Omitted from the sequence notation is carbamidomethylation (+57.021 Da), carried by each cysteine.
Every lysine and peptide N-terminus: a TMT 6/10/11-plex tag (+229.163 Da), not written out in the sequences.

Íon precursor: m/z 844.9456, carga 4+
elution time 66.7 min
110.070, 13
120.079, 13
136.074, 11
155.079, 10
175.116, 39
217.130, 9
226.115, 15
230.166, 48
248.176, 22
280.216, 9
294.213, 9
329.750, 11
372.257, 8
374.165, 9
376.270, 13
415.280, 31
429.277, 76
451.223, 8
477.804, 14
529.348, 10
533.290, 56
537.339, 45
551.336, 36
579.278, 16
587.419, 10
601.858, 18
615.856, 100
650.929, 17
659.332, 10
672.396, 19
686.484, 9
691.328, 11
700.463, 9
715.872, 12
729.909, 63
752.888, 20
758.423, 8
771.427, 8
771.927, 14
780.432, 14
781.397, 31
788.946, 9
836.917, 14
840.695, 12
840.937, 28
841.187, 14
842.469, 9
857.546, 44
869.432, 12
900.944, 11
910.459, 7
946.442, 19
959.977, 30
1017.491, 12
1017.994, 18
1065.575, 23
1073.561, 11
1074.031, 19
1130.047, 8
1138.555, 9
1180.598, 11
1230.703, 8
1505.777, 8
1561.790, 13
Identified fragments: y1 175.12, y3 451.22, y3^2 226.12, y4 579.28, y6 1065.58, y6^2 533.29, y7 1180.60, y10^2 752.89, y11 1561.79, y11^2 781.40, y14^2 959.98, y15^2 1017.49, y16^2 1074.03, y17^2 1138.56, b1 587.42, b1^2 294.21, b2 686.48, b3^2 372.26, b4 857.55, b4^2 429.28, b5^2 477.80, b6^2 551.34, b7 1230.70, b7^2 615.86, b8^2 672.40, b9^2 729.91, b10^2 780.43, y12-NH3^2 836.92, y13-NH3^2 900.94, y17-NH3^2 1130.05, b10-H2O^2 771.43, b10-NH3^2 771.93, p-NH3^4 840.70, internal-GP 155.08, internal-PFE 374.17, F immonium 120.08, intact tag 230.17, y15^2 isotope 1017.99
Match: KVGNPFELDTQQGPQVDKEQFER
Reliability: secure
Calculated monoisotopic mass: 3375.8032 Da; Error: -14.8 ppm; Backbone bonds with an ion: 17 of 22; Observed mass: 3375.753 Da

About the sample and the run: Sample source (organism): Mus musculus. Conditions of this sample: run type: fraction series; material: striatum; mixed conditions: vehicle + L-dopa and sitagliptin + L-dopa; fraction: fraction 03. Cleavage enzyme: trypsin. Which instrument and fragmentation? Orbitrap Exploris 240 and HCD.